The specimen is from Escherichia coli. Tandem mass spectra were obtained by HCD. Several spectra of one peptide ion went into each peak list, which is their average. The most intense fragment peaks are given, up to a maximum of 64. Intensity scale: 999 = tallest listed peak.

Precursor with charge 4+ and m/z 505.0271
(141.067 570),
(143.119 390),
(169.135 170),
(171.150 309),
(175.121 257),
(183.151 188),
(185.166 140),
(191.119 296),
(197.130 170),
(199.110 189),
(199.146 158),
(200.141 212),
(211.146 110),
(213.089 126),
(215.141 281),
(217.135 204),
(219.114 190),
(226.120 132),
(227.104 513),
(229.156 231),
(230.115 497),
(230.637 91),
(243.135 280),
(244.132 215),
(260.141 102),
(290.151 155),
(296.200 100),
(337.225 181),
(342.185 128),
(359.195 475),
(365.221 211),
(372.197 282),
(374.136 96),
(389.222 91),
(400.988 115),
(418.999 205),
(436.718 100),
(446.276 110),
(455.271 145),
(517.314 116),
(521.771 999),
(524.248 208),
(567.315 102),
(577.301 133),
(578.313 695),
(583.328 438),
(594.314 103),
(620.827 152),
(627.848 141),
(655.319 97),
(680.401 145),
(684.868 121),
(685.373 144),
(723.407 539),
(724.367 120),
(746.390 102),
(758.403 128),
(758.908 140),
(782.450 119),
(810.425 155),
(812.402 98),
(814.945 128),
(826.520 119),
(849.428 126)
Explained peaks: y1+ (175.121) | y3++ (230.637) | y6++ (372.197) | y7++ (436.718) | y9++ (521.771) | y10++ (578.313) | y11++ (627.848) | y12++ (684.868) | y13++ (758.403) | y14++ (814.945) | b2+ (219.114) | b3+ (290.151) | b4+ (389.222) | y5-NH3+ (655.319) | b7-NH3+ (746.390) | a2+ (191.119) | y12++ isotope (685.373) | y13++ isotope (758.908)
Proposed sequence: AFAVLFNVLGIEAPDRER
Assignment confidence: high
Mods: none
Theoretical neutral mass: 2016.0793 Da
Matched intensity: 30%